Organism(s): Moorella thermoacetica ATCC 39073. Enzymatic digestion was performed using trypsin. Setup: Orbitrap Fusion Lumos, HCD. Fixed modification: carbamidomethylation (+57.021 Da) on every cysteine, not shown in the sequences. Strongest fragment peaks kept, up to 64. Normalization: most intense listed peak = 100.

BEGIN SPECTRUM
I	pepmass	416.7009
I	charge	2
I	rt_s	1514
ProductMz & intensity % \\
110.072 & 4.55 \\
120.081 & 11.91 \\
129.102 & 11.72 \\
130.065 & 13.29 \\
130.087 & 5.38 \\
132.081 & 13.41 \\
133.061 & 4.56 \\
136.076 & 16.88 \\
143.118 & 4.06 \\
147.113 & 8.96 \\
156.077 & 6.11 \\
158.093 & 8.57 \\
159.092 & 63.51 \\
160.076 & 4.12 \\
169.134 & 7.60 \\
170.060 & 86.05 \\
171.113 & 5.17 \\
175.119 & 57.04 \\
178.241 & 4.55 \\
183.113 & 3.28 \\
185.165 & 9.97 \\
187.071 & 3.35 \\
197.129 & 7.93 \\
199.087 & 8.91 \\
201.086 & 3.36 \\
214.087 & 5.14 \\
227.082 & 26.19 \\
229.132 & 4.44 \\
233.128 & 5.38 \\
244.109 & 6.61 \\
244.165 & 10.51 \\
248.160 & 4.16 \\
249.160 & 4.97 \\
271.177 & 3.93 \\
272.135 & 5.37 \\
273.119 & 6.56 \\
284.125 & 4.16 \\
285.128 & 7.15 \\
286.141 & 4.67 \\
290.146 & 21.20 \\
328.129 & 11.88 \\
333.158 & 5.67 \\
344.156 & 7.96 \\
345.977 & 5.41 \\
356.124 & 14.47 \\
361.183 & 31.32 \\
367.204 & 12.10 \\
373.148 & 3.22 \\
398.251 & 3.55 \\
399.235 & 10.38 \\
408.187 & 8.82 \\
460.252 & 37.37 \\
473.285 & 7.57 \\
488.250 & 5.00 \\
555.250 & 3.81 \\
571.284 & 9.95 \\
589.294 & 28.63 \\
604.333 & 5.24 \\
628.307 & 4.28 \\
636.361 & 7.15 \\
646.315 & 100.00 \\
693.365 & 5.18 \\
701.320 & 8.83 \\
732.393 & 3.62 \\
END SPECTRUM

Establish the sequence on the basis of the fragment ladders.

Since the precursor at m/z 416.7009 has charge 2+, its neutral mass is 831.387 Da.

y ions read from the C-terminal end; the starting point is water plus a proton (19.018):
y1 175.119: +156.101 = R
y2 290.146: +115.027 = D
y3 361.183: +71.037 = A
y4 460.252: +99.069 = V
y5 589.294: +129.042 = E
y6 646.315: +57.021 = G
Going from the last y ion to the whole peptide (MH+): 186.08 = W

b ions in order from the N-terminus, measured from a proton (1.007):
b2 244.109: +243.102 = possibly D + Q, or E + N, or G + W
b3 373.148: +129.039 = E

The spectrum is assigned to WGEVADR, calculated mass 831.388 Da.

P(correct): 0.99
Fragment ions: 646.315 y6, 159.092 imm. W, 175.119 y1, 460.252 y4, 361.183 y3, 589.294 y5, 290.146 y2, 571.284 y5-H2O, 408.187 precursor-NH3++, 158.093 y1-NH3, 344.156 y3-NH3, 244.109 b2, 273.119 y2-NH3, 272.135 y2-H2O, 171.113 int. VA, 286.141 int. GEV, 628.307 y6-H2O, 143.118 int. VA-CO, 187.071 int. GE, 373.148 b3